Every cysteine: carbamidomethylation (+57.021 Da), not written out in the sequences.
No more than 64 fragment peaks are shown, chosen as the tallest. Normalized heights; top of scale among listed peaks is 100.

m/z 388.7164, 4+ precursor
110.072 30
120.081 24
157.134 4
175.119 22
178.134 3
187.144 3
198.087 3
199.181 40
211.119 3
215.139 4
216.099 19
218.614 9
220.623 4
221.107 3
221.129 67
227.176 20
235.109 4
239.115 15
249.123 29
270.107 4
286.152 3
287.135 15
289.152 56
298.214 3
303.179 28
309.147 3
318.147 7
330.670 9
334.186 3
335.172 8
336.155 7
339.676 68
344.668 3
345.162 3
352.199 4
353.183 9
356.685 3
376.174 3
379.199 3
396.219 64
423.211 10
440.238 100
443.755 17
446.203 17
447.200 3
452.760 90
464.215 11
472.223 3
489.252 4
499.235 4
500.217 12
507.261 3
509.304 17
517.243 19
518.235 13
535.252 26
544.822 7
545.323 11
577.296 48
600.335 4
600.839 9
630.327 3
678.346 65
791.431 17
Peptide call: TFSQALLLTHHQR (very high)
Theoretical neutral mass: 1550.8318 Da | Error: +3.0 ppm | Source protein: Zinc finger and SCAN domain-containing protein 26 (ZSCAN26, Q16670) | Position in protein: 374-386 | Species: Homo sapiens
Peak identities:
ion	m/z
imm(H)	110.072
imm(F)	120.081
y1	175.119
LT-CO internal	187.144
SQ-H2O internal	198.087
LL-CO internal	199.181
TH-CO internal	211.119
LT internal	215.139
SQ internal	216.099
y3++	220.623
a2	221.129
LL internal	227.176
FS internal	235.109
TH internal	239.115
b2	249.123
y2-NH3	286.152
SQA internal	287.135
y4++	289.152
ALL internal	298.214
y2	303.179
b3-H2O	318.147
y5-H2O++	330.670
LTH-H2O internal	334.186
b3	336.155
y5++	339.676
LTH internal	352.199
THH internal	376.174
y6++	396.219
y3-NH3	423.211
y3	440.238
y7-H2O++	443.755
b4-H2O	446.203
y7++	452.760
b4	464.215
a5	507.261
y8++	509.304
b5-H2O	517.243
b5	535.252
y9++	544.822
y4	577.296
y10-NH3++	600.335
b6-H2O	630.327
y5	678.346
y6	791.431

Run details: The sample under study is from Homo sapiens. The enzyme used for digestion was trypsin. Spectra were acquired by HCD fragmentation.